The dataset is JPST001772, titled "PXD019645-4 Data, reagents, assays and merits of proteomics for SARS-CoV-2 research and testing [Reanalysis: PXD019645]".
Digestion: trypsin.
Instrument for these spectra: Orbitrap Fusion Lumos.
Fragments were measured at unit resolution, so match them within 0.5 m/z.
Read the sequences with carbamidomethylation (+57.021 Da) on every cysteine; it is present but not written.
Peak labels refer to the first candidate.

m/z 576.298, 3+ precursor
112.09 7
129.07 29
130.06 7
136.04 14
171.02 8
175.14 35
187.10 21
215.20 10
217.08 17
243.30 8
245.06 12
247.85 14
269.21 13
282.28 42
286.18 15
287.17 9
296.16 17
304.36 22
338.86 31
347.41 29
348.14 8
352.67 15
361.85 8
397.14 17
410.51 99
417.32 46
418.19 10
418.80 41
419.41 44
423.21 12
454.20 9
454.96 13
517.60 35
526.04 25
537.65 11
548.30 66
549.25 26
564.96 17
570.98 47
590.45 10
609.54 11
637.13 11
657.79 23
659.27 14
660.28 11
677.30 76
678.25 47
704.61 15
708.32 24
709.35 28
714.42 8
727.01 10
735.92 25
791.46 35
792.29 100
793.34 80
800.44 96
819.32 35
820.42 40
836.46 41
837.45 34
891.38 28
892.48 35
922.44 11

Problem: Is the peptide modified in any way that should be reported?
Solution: Negative.

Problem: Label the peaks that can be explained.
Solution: y1 at 175.14 | y3 at 417.32 | y4 at 548.30 | y5 at 677.30 | y6 at 792.29 | y7 at 891.38 | y11^2 at 657.79 | b7 at 836.46 | b7^2 at 418.80 | b9^2 at 526.04 | b10^2 at 590.45 | y2-H2O at 286.18 | y5-H2O at 659.27 | b3-NH3 or y6^2 at 397.14 | y3 13C at 418.19 | y4 13C at 549.25

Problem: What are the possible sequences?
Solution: KERPPLDVDEMLER, 0.99

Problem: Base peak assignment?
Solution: The identity of the m/z 792.29 peak is y6: the last 6 residues (DEMLER), charge 1+.

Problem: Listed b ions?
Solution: b7, b9 and b10.